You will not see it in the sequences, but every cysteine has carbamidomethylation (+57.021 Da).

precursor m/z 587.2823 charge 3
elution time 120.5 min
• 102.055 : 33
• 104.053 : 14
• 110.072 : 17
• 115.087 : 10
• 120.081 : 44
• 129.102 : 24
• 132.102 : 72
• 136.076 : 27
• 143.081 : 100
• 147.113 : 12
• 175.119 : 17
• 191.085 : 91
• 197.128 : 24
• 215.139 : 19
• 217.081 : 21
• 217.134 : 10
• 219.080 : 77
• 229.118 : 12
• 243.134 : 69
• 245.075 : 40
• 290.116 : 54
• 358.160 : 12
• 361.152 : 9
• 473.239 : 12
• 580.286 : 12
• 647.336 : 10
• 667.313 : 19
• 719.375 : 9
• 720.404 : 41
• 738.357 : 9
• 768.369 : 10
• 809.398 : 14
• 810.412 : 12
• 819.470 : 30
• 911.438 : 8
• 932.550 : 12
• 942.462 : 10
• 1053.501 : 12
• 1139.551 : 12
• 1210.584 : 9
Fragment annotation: y1 +L = 132.102; b2 +SM = 219.080; b3 +A = 290.116; b4 +A = 361.152; y2-H2O = 243.134; y3-H2O = 358.160; a2 = 191.085; int. AA-CO = 115.087; int. AA = 143.081; int. DE-CO = 217.081; int. LD = 229.118; int. DE = 245.075; int. PFLD = 473.239; imm(E) = 102.055; imm(M) = 104.053; imm(H) = 110.072; imm(F) = 120.081
Leading candidate: SMAASGNLGHTPFLDEL
Confidence: high, 90%
Alternative assignments: none
Formula: C76H118N20O26S
Mass error: +0.2 ppm
Intensity explained: 65%
Bonds covered: 4 of 16
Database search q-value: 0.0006
From protein: Cytochrome b-c1 complex subunit 2, mitochondrial (Uqcrc2, Q9DB77)
Position in protein: 437-453
Organism: Mus musculus
Neutral mass: 1758.825 Da

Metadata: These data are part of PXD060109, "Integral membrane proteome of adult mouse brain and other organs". The sample was obtained from Mus musculus. Experimental condition: genotype: wild type; material: forebrain; extract: integral membrane fraction (carbonate-extracted); time: adult. Digestion of the proteins employed trypsin.